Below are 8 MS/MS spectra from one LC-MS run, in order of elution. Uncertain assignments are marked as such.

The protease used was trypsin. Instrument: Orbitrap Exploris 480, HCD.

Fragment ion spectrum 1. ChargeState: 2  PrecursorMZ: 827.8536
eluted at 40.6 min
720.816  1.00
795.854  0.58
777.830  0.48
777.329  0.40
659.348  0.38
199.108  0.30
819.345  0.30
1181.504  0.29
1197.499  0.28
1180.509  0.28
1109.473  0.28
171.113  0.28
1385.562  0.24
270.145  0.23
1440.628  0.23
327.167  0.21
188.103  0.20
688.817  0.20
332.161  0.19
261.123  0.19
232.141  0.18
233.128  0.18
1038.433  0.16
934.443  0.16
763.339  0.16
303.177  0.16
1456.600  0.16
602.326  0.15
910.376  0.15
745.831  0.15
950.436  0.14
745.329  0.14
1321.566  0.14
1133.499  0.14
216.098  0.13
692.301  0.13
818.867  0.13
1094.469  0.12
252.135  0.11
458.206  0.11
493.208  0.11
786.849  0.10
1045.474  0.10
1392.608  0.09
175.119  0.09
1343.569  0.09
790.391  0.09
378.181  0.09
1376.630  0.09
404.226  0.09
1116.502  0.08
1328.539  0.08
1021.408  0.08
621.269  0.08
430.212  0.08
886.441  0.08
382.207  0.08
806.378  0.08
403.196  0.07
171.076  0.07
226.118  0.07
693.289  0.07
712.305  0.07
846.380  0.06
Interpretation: TPAGM(+15.99)SC(+57.02)GSMGPTTAGR [60%]; TPAGMSC(+57.02)GSM(+15.99)GPTTAGR [35%]
These differ only in where the modification sits.
Fragment annotation under the best match:
175.119,y1
232.141,y2
303.177,y3
404.226,y4
602.326,y6
659.348,y7
790.391,y8
934.443,y10
1094.469,y11
1181.504,y12
1328.539,y13
1385.562,y14
693.289,y14^2+
1456.600,y15
777.329,y16^2+
199.108,b2
270.145,b3
327.167,b4
430.212,y9-18^2+
1321.566,y14-64
1392.608,y15-64
745.329,y16-64^2+
252.135,b3-18
171.113,a2
795.854,precursor-64^2+
819.345,precursor-17^2+
226.118,int PAG
745.831,y16-64^2+ iso1
777.830,y16^2+ iso1

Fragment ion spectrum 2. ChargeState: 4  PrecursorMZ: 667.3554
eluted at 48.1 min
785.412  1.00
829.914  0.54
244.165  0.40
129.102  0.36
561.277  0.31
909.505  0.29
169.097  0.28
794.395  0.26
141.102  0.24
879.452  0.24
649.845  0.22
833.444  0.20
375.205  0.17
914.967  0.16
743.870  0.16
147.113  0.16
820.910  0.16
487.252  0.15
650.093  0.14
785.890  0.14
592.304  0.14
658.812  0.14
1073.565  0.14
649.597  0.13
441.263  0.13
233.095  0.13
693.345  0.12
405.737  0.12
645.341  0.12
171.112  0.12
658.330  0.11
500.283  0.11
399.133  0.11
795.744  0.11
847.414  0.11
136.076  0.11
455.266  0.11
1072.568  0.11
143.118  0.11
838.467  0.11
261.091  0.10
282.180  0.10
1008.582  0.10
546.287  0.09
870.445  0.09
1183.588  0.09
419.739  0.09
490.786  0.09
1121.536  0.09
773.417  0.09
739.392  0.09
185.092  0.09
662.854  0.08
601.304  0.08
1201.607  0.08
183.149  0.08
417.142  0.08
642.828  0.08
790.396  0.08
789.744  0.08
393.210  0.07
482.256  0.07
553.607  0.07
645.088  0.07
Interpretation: APIAEKEVAVATTTT(-18.01)PEKAETPNSTK [65%]; APIAEKEVAVATTTTPE(-18.01)KAETPNSTK [15%]; APIAEKEVAVATTT(-18.01)TPEKAETPNSTK [10%]
These differ only in where the modification sits.
Fragment annotation under the best match:
147.113,y1
546.287,y5
847.414,y8
1201.607,y11
601.304,y11^2+
642.828,y12^2+
693.345,y13^2+
743.870,y14^2+
794.395,y15^2+
829.914,y16^2+
553.607,y16^3+
879.452,y17^2+
914.967,y18^2+
795.744,y23^3+
833.444,y24^3+
649.597,y25^4+
169.097,b2
282.180,b3
482.256,b5
739.392,b7
838.467,b8
419.739,b8^2+
909.505,b9
1008.582,b10
129.102,y1-18
1183.588,y11-18
592.304,y11-18^2+
785.890,y15-17^2+
820.910,y16-18^2+
870.445,y17-18^2+
773.417,b16-17^2+
141.102,a2
662.854,precursor-18^4+
143.118,int VA-28
171.112,int VA
185.092,int TT(-18.01)
649.845,y25^4+ iso1
650.093,y25^4+ iso2

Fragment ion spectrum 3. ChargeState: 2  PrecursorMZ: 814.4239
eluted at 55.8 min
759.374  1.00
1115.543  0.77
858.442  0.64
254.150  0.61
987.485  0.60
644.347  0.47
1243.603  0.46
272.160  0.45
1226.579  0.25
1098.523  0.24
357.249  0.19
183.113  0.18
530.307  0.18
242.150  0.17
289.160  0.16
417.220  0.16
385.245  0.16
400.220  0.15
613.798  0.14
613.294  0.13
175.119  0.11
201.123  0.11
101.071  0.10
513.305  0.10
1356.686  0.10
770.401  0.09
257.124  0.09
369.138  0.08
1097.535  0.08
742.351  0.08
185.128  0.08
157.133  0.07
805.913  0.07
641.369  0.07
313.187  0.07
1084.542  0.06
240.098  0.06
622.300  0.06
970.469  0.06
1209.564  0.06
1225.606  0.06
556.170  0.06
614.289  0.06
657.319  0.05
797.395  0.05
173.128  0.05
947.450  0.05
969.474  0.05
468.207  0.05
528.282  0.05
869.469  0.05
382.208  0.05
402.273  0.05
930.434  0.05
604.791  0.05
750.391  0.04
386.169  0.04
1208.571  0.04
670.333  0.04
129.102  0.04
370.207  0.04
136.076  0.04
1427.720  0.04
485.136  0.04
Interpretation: ISALQQEVN(+0.98)NLQNR [95%]
Mods: deamidation on N9
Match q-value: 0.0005
Fragment annotation:
175.119,y1
289.160,y2
417.220,y3
530.307,y4
644.347,y5
759.374,y6
858.442,y7
987.485,y8
1115.543,y9
1243.603,y10
622.300,y10^2+
1356.686,y11
1427.720,y12
201.123,b2
272.160,b3
385.245,b4
513.305,b5
770.401,b7
869.469,b8
742.351,y6-17
969.474,y8-18
1097.535,y9-18
1226.579,y10-17
613.294,y10-18^2+
670.333,y11-17^2+
183.113,b2-18
254.150,b3-18
173.128,a2
357.249,a4
805.913,precursor-17^2+
157.133,int AL-28
185.128,int AL
242.150,int LQ
257.124,int QQ
313.187,int ALQ
370.207,int LQQ
386.169,int QQE
400.220,int SALQ
101.071,imm. Q
613.798,y10-18^2+ iso1
970.469,y8-18 iso1

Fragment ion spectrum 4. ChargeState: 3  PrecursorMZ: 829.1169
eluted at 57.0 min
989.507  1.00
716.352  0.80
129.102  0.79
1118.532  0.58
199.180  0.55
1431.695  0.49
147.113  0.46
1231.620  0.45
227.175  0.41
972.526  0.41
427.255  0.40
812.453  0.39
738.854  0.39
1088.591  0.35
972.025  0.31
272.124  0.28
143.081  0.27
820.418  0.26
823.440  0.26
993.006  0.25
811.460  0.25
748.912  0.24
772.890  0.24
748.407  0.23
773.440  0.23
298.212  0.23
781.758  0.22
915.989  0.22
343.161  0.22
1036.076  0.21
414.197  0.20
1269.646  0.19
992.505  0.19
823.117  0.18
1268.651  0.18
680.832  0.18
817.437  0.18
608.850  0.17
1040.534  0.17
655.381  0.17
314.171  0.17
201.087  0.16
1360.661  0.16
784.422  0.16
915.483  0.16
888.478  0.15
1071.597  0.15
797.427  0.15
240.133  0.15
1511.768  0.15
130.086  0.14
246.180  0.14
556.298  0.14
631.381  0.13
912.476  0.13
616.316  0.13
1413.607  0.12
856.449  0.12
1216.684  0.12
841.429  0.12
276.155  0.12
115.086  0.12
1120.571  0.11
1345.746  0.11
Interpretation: AAEAAKIEGAQVEKVTDTNGLAAVK isolated at M+1 [99%]
Mods: none
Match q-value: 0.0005
Fragment annotation:
147.113,y1
246.180,y2
773.440,y8
888.478,y9
1088.591,y11
1216.684,y12
608.850,y12^2+
1345.746,y13
915.483,y18^2+
972.025,y19^2+
1036.076,y20^2+
1071.597,y21^2+
143.081,b2
272.124,b3
343.161,b4
414.197,b5
655.381,b7
784.422,b8
841.429,b9
912.476,b10
1040.534,b11
1268.651,b13
748.407,b15^2+
856.449,b17^2+
992.505,b20^2+
129.102,y1-18
130.086,y1-17
823.440,b9-18
115.086,a2
823.117,precursor-17^3+
201.087,int AE
748.912,b15^2+ iso1
915.989,y18^2+ iso1
972.526,y19^2+ iso1
993.006,b20^2+ iso1
1269.646,b13 iso1

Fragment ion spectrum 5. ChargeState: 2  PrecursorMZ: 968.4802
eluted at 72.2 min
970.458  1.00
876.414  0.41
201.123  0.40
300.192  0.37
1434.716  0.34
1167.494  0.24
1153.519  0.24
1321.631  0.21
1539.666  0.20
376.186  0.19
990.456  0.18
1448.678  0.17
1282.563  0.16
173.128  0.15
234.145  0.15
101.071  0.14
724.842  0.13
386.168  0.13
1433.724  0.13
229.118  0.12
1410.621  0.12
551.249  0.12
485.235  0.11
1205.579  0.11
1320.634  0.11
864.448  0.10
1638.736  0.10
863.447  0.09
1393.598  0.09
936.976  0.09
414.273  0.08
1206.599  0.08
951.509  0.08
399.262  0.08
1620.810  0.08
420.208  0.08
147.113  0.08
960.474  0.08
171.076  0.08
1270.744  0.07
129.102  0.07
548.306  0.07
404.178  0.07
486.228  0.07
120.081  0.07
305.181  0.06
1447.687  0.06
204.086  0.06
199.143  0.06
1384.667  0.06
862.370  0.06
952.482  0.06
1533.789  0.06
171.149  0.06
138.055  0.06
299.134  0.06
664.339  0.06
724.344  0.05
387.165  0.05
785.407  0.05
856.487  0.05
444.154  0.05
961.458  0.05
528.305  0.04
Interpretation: STQSVLDN(+0.98)NLSEVNSISK [50%]; STQSVLDNN(+0.98)LSEVNSISK [40%]
These differ only in where the modification sits.
Fragment annotation under the best match:
147.113,y1
234.145,y2
548.306,y5
863.447,y8
1320.634,y12
1433.724,y13
404.178,b4
129.102,y1-18
171.076,b2-18
299.134,b3-18
386.168,b4-18
485.235,b5-18
376.186,a4
101.071,imm. Q
864.448,y8 iso1

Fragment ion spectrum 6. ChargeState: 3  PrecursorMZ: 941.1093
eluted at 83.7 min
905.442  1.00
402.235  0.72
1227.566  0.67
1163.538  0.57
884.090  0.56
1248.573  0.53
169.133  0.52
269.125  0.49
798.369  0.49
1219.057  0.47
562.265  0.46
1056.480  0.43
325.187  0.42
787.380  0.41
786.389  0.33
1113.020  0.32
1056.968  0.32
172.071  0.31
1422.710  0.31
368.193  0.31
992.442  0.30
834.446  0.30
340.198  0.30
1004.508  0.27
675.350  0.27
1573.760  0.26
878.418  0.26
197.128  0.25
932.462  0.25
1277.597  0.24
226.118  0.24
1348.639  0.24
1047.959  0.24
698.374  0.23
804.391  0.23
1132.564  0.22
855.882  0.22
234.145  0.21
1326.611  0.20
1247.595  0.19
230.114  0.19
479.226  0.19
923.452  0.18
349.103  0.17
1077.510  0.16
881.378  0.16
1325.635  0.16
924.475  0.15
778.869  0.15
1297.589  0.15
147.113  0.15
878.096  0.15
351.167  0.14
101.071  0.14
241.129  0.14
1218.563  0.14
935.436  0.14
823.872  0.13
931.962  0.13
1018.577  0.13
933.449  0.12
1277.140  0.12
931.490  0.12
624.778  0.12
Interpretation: GNPVQTLQC(+57.02)IDPQTDQVTEIC(+57.02)PASK with a sodium ion in place of a proton (+21.982 Da) (unlocalised) [90%]
Fragment annotation:
147.113,y1
234.145,y2
402.235,y4
562.265,y5
675.350,y6
804.391,y7
905.442,y8
1004.508,y9
1132.564,y10
1247.595,y11
1348.639,y12
1573.760,y14
787.380,y14^2+
855.882,y15^2+
992.442,y17^2+
1056.480,y18^2+
1113.020,y19^2+
1163.538,y20^2+
1227.566,y21^2+
1325.635,y23^2+
884.090,y23^3+
172.071,b2
269.125,b3
368.193,b4
1248.573,b11
786.389,y7-18
778.869,y14-17^2+
1047.959,y18-17^2+
1218.563,y21-18^2+
1219.057,y21-17^2+
351.167,b4-17
479.226,b5-17
241.129,a3
340.198,a4
935.436,precursor-17^3+
169.133,int PV-28
197.128,int PV
226.118,int PQ
230.114,int QT
325.187,int PVQ
101.071,imm. Q

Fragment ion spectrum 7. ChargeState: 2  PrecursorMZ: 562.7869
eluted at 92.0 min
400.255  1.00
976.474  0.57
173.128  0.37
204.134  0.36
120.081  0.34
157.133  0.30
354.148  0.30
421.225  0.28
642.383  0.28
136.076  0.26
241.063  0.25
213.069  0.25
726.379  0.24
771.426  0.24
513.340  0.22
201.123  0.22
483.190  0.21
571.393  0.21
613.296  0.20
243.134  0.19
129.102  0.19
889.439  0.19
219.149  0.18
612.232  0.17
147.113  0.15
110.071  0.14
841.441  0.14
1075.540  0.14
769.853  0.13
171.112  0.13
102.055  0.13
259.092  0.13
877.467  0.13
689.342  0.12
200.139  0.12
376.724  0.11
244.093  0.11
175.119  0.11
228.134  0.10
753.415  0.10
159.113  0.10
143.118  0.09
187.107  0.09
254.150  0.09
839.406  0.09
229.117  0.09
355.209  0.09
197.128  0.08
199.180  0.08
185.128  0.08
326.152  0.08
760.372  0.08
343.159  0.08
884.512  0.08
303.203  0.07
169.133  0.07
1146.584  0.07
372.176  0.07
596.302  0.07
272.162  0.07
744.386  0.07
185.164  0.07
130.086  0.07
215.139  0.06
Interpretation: C(+39.99)PLEEIPVGK [75%]
Fragment annotation:
147.113,y1
204.134,y2
303.203,y3
400.255,y4
513.340,y5
642.383,y6
771.426,y7
884.512,y8
241.063,b2
354.148,b3
483.190,b4
612.232,b5
129.102,y1-18
130.086,y1-17
187.107,y2-17
753.415,y7-18
213.069,a2
326.152,a3
254.150,int PVG
372.176,int LEE
102.055,imm. E

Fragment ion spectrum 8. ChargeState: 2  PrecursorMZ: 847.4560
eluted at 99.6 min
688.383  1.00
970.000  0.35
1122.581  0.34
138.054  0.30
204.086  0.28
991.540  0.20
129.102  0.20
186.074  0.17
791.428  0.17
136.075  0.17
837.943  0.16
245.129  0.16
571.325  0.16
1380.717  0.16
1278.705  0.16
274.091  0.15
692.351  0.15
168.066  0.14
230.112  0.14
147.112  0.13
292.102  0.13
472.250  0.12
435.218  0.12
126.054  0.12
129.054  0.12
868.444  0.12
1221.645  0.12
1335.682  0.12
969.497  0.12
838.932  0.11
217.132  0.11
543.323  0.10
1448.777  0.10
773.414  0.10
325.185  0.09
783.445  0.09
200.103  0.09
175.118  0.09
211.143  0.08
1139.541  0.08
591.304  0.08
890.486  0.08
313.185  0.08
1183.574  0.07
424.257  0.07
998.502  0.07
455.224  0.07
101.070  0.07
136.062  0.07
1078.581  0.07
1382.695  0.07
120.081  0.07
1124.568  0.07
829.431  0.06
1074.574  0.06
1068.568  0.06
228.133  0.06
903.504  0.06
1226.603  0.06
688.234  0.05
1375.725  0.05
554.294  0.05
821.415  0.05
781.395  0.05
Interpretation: FPLNVMTVVTGVSGSGK isolated at M+1 [99%]
Mods: none
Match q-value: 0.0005
Fragment annotation:
147.112,y1
435.218,y5
591.304,y7
692.351,y8
791.428,y9
890.486,y10
991.540,y11
1122.581,y12
1221.645,y13
1335.682,y14
1448.777,y15
773.414,y16^2+
245.129,b2
472.250,b4
571.325,b5
129.102,y1-18
455.224,b4-17
554.294,b5-17
217.132,a2
543.323,a5
837.943,precursor-18^2+
325.185,int PLN
424.257,int PLNV
120.081,imm. F